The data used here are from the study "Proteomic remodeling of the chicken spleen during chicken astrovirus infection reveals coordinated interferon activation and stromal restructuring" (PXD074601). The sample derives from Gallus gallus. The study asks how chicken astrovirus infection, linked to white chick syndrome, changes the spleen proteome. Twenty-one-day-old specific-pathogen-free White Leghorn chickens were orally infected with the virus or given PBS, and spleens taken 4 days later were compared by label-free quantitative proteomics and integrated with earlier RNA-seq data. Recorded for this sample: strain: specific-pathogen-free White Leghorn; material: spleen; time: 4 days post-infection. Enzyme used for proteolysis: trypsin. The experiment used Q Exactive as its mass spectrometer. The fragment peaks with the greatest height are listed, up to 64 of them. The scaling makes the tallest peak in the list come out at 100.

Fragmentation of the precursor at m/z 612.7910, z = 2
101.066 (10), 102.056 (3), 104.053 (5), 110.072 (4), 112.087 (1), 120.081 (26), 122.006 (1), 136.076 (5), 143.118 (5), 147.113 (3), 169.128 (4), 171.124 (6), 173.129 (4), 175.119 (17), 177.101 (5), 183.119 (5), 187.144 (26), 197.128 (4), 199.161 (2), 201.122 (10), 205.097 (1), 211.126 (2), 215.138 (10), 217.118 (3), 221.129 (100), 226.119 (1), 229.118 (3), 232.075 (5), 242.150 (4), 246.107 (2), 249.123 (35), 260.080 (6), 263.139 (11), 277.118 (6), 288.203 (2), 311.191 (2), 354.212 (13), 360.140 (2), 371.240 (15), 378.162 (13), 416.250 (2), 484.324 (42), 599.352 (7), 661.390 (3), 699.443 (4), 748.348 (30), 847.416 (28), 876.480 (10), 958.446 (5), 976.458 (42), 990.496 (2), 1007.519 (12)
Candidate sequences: {"TFEVC(+45.99)DLPVR": "99%"}
Modified residues: methylthio (MMTS) blocking on C5 | Formula: C53H85N13O16S2 | Calculated monoisotopic mass: 1223.5679 Da | Matched intensity: 70% | Bond coverage: 7 of 9 | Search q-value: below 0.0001 | Protein's organism: Gallus gallus
Assigned peaks: 102.056 immonium E; 112.087 immonium R-17; 120.081 immonium F; 175.119 y1; 197.128 internal PV; 201.122 internal EV-28; 221.129 a2; 229.118 internal EV; 249.123 b2; 277.118 internal FE; 354.212 y3-17; 371.240 y3; 378.162 b3; 484.324 y4; 599.352 y5; 748.348 y6; 847.416 y7; 958.446 y8-18; 976.458 y8